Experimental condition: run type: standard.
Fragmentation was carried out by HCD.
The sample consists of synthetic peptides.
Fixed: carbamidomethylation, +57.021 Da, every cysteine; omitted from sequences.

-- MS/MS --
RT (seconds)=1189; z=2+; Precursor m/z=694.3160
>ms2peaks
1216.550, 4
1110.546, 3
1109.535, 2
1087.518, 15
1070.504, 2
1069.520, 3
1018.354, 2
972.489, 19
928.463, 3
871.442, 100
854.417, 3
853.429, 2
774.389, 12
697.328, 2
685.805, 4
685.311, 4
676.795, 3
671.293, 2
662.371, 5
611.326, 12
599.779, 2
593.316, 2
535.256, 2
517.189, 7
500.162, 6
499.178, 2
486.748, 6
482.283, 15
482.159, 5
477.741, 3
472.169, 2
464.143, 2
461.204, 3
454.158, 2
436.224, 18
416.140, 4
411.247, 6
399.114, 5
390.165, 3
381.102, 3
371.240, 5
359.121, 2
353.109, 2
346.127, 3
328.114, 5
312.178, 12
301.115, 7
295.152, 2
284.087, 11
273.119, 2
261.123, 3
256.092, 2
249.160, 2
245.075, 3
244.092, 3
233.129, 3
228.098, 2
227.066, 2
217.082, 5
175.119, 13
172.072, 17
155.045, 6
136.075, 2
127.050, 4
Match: GNEDTPYEAVHR
Reliability: 99%
Lower-ranked matches: none
Modifications: none
Share of listed intensity explained: 86%
Residues whose order the peaks leave open: G1-N2
Ion assignments: 175.119 y1 | 312.178 y2 | 411.247 y3 | 482.283 y4 | 611.326 y5 | 774.389 y6 | 871.442 y7 | 436.224 y7^2+ | 972.489 y8 | 486.748 y8^2+ | 1087.518 y9 | 1216.550 y10 | 172.072 b2 | 301.115 b3 | 416.140 b4 | 517.189 b5 | 295.152 y2-NH3 | 593.316 y5-H2O | 853.429 y7-H2O | 854.417 y7-NH3 | 477.741 y8-H2O^2+ | 535.256 y9-H2O^2+ | 599.779 y10-H2O^2+ | 155.045 b2-NH3 | 284.087 b3-NH3 | 399.114 b4-NH3 | 499.178 b5-H2O | 500.162 b5-NH3 | 273.119 a3 | 685.311 parent-H2O^2+ | 685.805 parent-NH3^2+ | 217.082 int. DT | 227.066 int. ED-H2O | 233.129 int. PY-CO | 244.092 int. NE | 245.075 int. ED | 261.123 int. PY | 328.114 int. EDT-H2O | 346.127 int. EDT | 359.121 int. NED | 390.165 int. PYE | 461.204 int. PYEA | 697.328 int. PYEAVH | 136.075 Y immonium